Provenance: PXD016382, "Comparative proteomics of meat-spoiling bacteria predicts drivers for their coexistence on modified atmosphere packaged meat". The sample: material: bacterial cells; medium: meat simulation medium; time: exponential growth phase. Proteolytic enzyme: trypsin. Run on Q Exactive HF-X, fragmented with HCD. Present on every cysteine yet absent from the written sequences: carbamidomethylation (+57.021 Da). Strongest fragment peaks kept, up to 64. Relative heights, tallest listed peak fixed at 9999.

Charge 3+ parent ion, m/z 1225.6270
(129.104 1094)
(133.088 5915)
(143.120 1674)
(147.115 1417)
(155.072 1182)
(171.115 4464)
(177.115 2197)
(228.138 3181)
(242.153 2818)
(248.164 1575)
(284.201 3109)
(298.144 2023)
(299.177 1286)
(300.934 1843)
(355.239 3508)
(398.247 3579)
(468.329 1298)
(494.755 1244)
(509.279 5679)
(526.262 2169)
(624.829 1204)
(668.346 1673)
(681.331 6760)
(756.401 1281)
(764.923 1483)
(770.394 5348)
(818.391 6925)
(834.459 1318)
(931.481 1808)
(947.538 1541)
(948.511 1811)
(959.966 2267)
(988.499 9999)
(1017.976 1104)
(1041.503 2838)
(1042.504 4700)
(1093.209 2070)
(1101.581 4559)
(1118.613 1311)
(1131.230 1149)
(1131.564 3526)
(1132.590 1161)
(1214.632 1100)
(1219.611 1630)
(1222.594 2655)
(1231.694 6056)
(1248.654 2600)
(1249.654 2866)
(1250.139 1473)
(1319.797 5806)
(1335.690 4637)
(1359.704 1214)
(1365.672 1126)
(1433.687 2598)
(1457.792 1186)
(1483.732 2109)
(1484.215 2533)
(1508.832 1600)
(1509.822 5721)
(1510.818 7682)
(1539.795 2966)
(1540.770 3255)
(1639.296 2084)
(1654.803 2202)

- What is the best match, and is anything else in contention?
  VAINPTLTHGNLPEALDTYDGFSFIGLHGDGGFTK
Estimated confidence: very strong, 99%
Competing matches: none in contention

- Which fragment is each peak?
  147.115: y1, 248.164: y2, 509.279: y5, 681.331: y7, 818.391: y8, 931.481: y9, 988.499: y10, 494.755: y10++, 1101.581: y11, 1248.654: y12, 624.829: y12++, 1335.690: y13, 668.346: y13++, 1539.795: y15, 770.394: y15++, 1654.803: y16, 959.966: y18++, 1222.594: y23++, 1483.732: y28++, 1639.296: y31++, 1131.230: y32+++, 171.115: b2, 284.201: b3, 398.247: b4, 947.538: b9, 1118.613: b11, 1231.694: b12, 1457.792: b14, 764.923: b15++, 129.104: y1-H2O, 1510.818: b15-H2O, 756.401: b15-NH3++, 143.120: a2, 1219.611: p-H2O+++, 228.138: internal-IN, 298.144: internal-PEA, 299.177: internal-AIN, 526.262: internal-PEALD, 1131.564: y32+++ M+1, 1249.654: y12 M+1